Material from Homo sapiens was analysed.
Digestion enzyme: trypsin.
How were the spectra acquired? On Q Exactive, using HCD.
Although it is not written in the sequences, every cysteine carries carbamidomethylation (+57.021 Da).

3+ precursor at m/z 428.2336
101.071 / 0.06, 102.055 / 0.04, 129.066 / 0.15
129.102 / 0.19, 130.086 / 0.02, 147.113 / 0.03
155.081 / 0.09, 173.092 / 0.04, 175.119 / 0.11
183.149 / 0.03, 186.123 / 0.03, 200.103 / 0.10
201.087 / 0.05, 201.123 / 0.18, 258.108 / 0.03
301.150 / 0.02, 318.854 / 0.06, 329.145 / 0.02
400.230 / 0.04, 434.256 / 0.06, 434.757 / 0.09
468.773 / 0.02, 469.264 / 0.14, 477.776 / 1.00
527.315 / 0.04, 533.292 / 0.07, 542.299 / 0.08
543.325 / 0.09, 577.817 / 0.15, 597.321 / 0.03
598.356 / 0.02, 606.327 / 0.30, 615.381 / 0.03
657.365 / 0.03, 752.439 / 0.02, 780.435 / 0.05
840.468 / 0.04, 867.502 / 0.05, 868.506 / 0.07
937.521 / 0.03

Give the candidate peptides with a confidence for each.
AGAEPGTRPSLAR 99%

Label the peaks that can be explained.
175.119 -> y1, 543.325 -> y5, 477.776 -> y9++, 542.299 -> y10++, 577.817 -> y11++, 606.327 -> y12++, 129.066 -> b2, 200.103 -> b3, 329.145 -> b4, 840.468 -> y8-NH3, 937.521 -> y9-NH3, 468.773 -> y9-H2O++, 469.264 -> y9-NH3++, 533.292 -> y10-H2O++, 597.321 -> y12-H2O++, 101.071 -> a2, 301.150 -> a4, 155.081 -> int(PG), 173.092 -> int(AE-CO), 201.087 -> int(AE), 201.123 -> int(SL), 258.108 -> int(GAE), 102.055 -> imm E